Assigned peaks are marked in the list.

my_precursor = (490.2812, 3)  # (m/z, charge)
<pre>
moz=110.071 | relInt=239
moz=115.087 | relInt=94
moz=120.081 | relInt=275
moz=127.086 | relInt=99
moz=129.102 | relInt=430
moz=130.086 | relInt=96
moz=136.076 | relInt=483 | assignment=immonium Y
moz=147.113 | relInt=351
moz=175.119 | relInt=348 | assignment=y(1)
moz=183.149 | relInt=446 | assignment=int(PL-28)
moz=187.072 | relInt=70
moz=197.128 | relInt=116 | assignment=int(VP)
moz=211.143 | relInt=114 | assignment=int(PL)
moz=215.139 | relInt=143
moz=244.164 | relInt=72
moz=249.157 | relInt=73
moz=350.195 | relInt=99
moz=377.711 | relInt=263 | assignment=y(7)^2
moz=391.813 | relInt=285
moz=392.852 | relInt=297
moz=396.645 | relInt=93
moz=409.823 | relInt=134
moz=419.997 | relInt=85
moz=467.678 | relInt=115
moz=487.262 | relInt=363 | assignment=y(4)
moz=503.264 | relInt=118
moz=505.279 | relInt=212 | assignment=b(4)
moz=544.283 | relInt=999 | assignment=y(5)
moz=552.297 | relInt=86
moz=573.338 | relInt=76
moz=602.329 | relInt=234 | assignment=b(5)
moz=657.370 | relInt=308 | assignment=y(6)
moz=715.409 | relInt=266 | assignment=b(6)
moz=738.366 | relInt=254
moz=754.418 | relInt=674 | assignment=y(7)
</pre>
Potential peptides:
  YNKVPLPLGPQSR | 0.99
Elemental formula: C67H109N19O18
Calculated mass: 1467.8198 Da
Precursor mass error: +1.3 ppm
Intensity explained: 57%
Cleavages seen: 7 of 12
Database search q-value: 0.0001
Protein: Serine/threonine-protein kinase BUR1 (SGV1, P23293)
Position in protein: 524-536
Species: Saccharomyces cerevisiae

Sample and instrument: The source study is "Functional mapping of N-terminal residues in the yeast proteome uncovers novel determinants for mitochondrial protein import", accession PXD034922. The biological source of the sample is Saccharomyces cerevisiae. Cleavage enzyme: trypsin. Instrument = Q Exactive; fragmentation = HCD.